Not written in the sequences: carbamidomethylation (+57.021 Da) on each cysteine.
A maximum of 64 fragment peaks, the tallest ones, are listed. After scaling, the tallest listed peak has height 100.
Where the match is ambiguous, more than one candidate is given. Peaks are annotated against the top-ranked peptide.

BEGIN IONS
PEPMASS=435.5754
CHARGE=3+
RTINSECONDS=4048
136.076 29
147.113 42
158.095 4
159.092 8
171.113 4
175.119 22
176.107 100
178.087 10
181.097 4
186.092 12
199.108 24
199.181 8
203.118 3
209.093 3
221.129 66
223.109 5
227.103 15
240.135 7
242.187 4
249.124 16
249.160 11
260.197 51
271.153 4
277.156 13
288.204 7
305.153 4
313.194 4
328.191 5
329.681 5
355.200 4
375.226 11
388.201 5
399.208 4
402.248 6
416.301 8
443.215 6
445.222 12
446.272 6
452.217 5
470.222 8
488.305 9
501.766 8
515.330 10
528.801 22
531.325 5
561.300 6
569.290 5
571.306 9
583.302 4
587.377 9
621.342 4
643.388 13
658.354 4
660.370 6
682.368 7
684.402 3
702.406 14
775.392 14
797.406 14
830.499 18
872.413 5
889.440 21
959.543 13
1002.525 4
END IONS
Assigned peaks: 147.113 y1, 260.197 y2, 375.226 y3, 488.305 y4, 587.377 y5, 702.406 y6, 830.499 y7, 959.543 y8, 528.801 y9++, 249.124 b2, 242.187 y2-H2O, 221.129 a2, 355.200 int. PEK, 443.215 int. DVLD, 470.222 int. PEKD
First choice: FTPEKDVLDLK (0.99)
Modifications: none
Precursor error: +1.5 ppm
Intensity explained: 37%
Bond coverage: 9 of 10
Protein match: MD-2-related lipid-recognition protein 1 (732993, Q1HPS1)
Observed mass: 1303.704 Da
Residues the ladder does not order: F1-T2

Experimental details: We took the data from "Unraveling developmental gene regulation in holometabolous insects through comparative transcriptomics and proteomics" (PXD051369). Taxonomy: Bombyx mori. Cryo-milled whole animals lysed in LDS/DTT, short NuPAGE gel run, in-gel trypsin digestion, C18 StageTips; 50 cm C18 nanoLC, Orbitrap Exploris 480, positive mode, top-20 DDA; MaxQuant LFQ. Sample conditions: material: whole animal; time: pupa, day 3 post-pupation; stage: pupa. Proteins were cut into peptides with trypsin. Run on Orbitrap Exploris 480, fragmented with HCD.